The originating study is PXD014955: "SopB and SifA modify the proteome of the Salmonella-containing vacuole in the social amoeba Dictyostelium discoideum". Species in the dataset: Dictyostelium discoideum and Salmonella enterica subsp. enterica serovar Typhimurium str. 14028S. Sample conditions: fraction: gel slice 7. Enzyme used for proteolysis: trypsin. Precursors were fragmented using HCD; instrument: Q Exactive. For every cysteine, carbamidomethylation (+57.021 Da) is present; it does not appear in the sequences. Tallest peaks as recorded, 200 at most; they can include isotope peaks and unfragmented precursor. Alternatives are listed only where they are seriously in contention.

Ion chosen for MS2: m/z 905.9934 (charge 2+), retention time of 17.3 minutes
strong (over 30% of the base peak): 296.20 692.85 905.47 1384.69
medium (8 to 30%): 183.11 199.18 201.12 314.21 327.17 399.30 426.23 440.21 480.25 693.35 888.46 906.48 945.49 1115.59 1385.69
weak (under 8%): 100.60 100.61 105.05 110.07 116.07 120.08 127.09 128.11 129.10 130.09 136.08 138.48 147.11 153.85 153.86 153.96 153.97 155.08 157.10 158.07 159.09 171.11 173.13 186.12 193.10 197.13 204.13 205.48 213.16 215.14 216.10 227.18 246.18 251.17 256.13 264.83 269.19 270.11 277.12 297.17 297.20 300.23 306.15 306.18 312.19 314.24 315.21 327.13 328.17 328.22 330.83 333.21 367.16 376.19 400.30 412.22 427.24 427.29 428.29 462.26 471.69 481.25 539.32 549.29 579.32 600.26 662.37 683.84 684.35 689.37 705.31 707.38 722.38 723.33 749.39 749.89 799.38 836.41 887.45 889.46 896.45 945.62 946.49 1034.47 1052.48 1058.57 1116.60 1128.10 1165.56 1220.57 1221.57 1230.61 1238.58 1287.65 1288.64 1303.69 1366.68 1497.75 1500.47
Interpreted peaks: {"127.09": "internal PG-CO", "129.10": "y1-H2O", "130.09": "y1-NH3", "147.11": "y1", "155.08": "internal PG", "171.11": "internal GI", "173.13": "a2", "183.11": "b2-H2O", "197.13": "internal TL-H2O", "199.18": "internal LI-CO", "201.12": "b2", "215.14": "internal TL", "227.18": "internal LI", "246.18": "y2", "270.11": "internal PGD", "296.20": "b3-H2O", "297.20": "b3-H2O+i", "314.21": "b3", "315.21": "b3+i", "327.13": "internal PGDG", "328.22": "internal TLI", "333.21": "y3", "399.30": "a4", "400.30": "a4+i", "427.29": "b4", "428.29": "b4+i", "440.21": "internal PGDGI", "462.26": "y4", "549.29": "y5", "662.37": "y6", "683.84": "y14-H2O(2+)", "684.35": "y14-H2O(2+)+i", "692.85": "y14(2+)", "693.35": "y14(2+)+i", "749.39": "y15(2+)", "749.89": "y15(2+)+i", "888.46": "y8", "889.46": "y8+i", "945.49": "y9", "946.49": "y9+i", "1058.57": "y10", "1115.59": "y11", "1116.60": "y11+i", "1230.61": "y12", "1287.65": "y13", "1288.64": "y13+i", "1366.68": "y14-H2O", "1384.69": "y14", "1385.69": "y14+i"}
Peptide: VTLIPGDGIGPEISESVK
Certainty: 0.99
PTMs: none
Molecular formula: C80H135N19O28
Calculated monoisotopic mass: 1809.9724 Da
Mass error: -0.1 ppm
Matched intensity: 73%
Bond coverage: 15 of 17
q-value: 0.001
Measured neutral mass: 1809.972 Da
Stretches of unproven order: V1-T2, P11-E12